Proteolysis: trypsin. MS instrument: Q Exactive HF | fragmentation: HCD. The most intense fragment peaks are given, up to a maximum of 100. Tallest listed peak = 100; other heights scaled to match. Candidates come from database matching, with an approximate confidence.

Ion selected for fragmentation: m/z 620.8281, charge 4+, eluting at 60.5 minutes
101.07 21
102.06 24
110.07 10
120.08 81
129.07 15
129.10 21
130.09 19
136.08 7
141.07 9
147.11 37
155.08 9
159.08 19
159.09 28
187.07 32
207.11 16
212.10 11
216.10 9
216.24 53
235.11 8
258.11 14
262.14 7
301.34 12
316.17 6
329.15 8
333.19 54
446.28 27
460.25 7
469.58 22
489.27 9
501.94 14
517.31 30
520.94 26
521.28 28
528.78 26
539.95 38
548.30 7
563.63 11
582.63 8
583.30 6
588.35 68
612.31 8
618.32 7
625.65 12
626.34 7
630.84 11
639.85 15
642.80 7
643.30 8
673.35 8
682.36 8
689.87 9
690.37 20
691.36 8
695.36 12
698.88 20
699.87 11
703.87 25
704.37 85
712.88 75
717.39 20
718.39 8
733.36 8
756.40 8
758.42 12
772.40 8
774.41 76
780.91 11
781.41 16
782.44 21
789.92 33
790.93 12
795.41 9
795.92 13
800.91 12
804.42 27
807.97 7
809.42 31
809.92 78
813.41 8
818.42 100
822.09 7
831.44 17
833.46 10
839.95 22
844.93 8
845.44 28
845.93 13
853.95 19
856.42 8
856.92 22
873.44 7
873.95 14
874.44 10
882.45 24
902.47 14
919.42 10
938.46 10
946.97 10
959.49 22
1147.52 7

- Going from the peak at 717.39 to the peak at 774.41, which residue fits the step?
  The gap comes to 57.02. The residue that fits is glycine (G), residue mass 57.02.

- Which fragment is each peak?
  y1	147.11
y2	333.19
y3	446.28
y4	517.31
y5	588.35
y6	717.39
y7	774.41
y9	902.47
y10	959.49
y11^2	528.78
b9^2	548.30
b12^2	712.88
b14^2	789.92
b15^2	818.42
b16^2	853.95
b17^2	882.45
b18^2	946.97
y1-18	129.10
y1-17	130.09
y2-17	316.17
y7-18	756.40
b11-17^2	639.85
b12-18^2	703.87
b12-17^2	704.37
b14-18^2	780.91
b14-17^2	781.41
b15-18^2	809.42
b15-17^2	809.92
b16-18^2	844.93
b17-18^2	873.44
b18-17^2	938.46
a1	101.07
internal-GA	129.07
internal-PG	155.08
internal-GE-28	159.08
internal-GE	187.07
internal-PGG	212.10
internal-AGE	258.11
internal-AGEA	329.15
imm. E	102.06
imm. W	159.09

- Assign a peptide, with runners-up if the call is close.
  * QPISVRREEVTEPGGAGEAALWK - firm, 99%

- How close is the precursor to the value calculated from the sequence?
  A theoretical m/z of 620.8278 puts the error at +0.5 ppm.

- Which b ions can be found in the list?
  b9, b12, b14, b15, b16, b17 and b18.